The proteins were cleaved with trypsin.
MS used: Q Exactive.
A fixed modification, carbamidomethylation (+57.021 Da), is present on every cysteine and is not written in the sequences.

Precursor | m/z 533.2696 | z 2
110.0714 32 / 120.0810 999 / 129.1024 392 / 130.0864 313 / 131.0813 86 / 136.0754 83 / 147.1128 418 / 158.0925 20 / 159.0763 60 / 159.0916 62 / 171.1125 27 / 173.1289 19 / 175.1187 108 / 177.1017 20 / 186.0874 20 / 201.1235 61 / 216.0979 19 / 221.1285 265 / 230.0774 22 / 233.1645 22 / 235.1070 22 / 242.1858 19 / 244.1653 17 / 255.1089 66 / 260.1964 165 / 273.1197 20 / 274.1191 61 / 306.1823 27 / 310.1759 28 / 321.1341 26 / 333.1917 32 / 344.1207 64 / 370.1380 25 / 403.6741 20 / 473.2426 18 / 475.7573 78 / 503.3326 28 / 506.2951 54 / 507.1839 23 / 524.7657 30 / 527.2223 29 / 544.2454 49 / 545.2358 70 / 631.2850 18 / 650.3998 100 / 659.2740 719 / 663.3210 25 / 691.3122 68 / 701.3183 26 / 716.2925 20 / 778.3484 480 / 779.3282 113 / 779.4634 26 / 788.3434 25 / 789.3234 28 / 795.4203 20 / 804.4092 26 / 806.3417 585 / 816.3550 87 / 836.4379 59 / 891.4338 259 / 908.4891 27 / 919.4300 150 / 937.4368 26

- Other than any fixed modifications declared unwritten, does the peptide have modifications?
  No modification to report.

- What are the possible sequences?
  DRDASNFLK
Conf.: 99%

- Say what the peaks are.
  immonium F: 120.0810
y1-H2O: 129.1024
y1-NH3: 130.0864
int(AS-CO): 131.0813
y1: 147.1128
int(AS): 159.0763
y2-H2O: 242.1858
b2-NH3: 255.1089
y2: 260.1964
b5^2: 273.1197
b6-H2O^2: 321.1341
b3-NH3: 370.1380
b7^2: 403.6741
y8^2: 475.7573
b5-H2O: 527.2223
b5: 545.2358
b6: 659.2740
a7: 778.3484
b7-NH3: 789.3234
b7: 806.3417
a8: 891.4338
b8: 919.4300

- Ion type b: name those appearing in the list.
  b5, b6, b7 and b8.